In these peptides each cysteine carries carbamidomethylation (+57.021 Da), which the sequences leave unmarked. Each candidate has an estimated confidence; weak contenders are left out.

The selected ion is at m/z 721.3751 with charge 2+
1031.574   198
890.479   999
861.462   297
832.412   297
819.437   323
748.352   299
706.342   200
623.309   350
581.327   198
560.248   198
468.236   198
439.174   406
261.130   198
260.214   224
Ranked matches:
#1 [Gln->pyro-Glu]-QPETLAIMEWLK | probable, 90%
Modified residues: cyclisation to pyroglutamate on the N-terminus; Chemical formula: C67H104N14O19S; Calculated monoisotopic mass: 1440.7323 Da; Backbone bonds with an ion: 3 of 11; Protein: Carboxypeptidase M (Cpm, Q80V42); Position in protein: 168-179; Organism: Mus musculus; Observed mass: 1440.736 Da
Peaks accounted for: y7 at 890.479 | b4 at 439.174 | b6 at 623.309 | y6 at 819.437

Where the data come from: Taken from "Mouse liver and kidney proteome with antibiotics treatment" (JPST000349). Sample: Mus musculus. Recorded for this sample: material: kidney. Proteins were proteolysed with trypsin. Which instrument? TripleTOF 5600.